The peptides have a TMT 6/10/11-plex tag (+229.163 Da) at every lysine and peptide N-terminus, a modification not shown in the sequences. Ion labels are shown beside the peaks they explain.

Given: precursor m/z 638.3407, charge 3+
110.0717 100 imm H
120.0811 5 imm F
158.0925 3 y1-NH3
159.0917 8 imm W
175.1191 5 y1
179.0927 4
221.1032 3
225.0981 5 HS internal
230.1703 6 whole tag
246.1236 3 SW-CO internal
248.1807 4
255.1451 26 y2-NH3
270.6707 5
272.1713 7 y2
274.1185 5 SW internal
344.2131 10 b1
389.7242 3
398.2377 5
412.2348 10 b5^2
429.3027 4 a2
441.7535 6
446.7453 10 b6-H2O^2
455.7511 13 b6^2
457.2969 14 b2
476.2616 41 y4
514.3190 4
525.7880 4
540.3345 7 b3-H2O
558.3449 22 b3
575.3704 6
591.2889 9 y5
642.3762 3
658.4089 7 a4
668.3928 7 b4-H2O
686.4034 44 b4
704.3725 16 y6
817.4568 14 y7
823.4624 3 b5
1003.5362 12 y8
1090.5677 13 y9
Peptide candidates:
#1 NLTQHSWLLDGFPR | secure
Theoretical neutral mass: 1912.0158 Da; Explained intensity: 91%; Bond coverage: 12 of 13; Residues whose order the peaks leave open: G11-F12

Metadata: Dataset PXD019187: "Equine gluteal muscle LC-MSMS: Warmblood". The sample was taken from Equus caballus. Sample conditions: strain: Warmblood; material: gluteus medius muscle; mixed groups: myofibrillar myopathy and control horses in one TMT10 set; extract: RIPA buffer protein extract, tryptic peptides. Digestion: trypsin. The measurements were made on Q Exactive HF.